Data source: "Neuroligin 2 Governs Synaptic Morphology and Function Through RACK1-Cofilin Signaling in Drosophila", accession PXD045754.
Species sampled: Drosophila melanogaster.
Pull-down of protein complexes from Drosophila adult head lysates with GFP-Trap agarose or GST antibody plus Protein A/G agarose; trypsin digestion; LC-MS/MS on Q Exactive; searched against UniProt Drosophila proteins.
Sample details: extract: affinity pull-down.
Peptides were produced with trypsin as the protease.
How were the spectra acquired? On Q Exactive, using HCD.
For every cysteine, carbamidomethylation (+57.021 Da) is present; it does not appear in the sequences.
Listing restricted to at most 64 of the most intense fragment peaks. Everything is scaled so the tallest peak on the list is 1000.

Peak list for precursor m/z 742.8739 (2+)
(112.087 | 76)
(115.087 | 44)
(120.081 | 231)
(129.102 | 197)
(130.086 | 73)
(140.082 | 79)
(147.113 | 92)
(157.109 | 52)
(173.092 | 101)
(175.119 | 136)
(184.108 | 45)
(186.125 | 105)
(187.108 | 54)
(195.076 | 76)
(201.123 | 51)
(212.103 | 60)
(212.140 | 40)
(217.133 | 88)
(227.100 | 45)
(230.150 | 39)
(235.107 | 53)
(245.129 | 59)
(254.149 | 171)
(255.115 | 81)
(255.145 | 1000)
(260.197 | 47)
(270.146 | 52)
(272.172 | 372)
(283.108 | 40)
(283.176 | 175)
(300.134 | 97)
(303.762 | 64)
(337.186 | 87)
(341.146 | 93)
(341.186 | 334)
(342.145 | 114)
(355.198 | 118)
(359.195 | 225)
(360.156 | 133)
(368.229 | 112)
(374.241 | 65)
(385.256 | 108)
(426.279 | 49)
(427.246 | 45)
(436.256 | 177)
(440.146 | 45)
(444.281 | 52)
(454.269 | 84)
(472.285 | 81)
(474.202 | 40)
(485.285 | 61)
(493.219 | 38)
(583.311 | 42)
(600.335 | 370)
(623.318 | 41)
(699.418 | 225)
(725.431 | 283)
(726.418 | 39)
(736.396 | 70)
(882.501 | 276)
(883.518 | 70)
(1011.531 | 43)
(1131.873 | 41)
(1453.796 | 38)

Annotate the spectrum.
- Imm-F, 120.08
- y(1)-H2O+, 129.10
- y(1)-NH3+, 130.09
- y(1)+, 147.11
- a(2)+, 184.11
- b(2)-NH3+, 195.08
- b(2)+, 212.10
- y(2)+, 260.20
- internal PGK, 283.18
- internal KPE-H2O, 337.19
- internal PEN, 341.15
- b(3)-NH3+, 342.15
- internal KPE, 355.20
- internal PFD, 360.16
- y(3)+, 374.24
- b(4)+, 474.20
- y(5)-NH3+, 583.31
- y(5)+, 600.34
- internal PGKPEN, 623.32
- y(8)+, 882.50

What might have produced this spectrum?
NPFDEPGKPENLK
Conf.: 0.99

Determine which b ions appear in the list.
b2 and b4.

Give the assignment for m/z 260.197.
It is y(2)+ at m/z 260.197: the last 2 residues (LK), charge 1+.

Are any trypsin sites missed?
None.